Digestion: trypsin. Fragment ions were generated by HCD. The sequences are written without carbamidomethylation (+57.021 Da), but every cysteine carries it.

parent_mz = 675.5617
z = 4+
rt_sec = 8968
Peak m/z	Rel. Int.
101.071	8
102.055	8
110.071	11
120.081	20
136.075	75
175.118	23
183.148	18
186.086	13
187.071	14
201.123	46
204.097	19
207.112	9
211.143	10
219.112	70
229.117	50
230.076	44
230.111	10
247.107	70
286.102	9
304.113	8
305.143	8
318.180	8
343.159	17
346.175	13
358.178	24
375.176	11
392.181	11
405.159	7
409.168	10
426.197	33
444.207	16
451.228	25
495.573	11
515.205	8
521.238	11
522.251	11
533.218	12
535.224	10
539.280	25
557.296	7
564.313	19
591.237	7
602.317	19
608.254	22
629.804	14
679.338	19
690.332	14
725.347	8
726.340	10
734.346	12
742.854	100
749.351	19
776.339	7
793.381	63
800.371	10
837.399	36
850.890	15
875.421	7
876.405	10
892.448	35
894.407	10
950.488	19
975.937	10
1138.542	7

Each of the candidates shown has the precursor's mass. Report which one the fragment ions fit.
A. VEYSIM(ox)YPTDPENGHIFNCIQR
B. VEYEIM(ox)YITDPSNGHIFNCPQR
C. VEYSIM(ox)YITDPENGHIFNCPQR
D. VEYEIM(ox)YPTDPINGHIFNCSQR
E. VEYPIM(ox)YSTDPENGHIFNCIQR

E

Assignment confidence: 0.99
Matched peaks: 175.118 y1 | 690.332 y5 | 837.399 y6 | 950.488 y7 | 629.804 y10^2 | 742.854 y12^2 | 495.573 y12^3 | 800.371 y13^2 | 850.890 y14^2 | 894.407 y15^2 | 975.937 y16^2 | 229.117 b2 | 392.181 b3 | 602.317 b5 | 749.351 b6 | 734.346 y12-17^2 | 201.123 a2 | 183.148 int(PI-28) | 211.143 int(PI) | 286.102 int(STD-18) | 304.113 int(STD) | 358.178 int(PIM(ox)) | 521.238 int(YPIM(ox)) | 535.224 int(PENGH) | 101.071 immonium Q | 102.055 immonium E | 110.071 immonium H | 120.081 immonium F | 136.075 immonium Y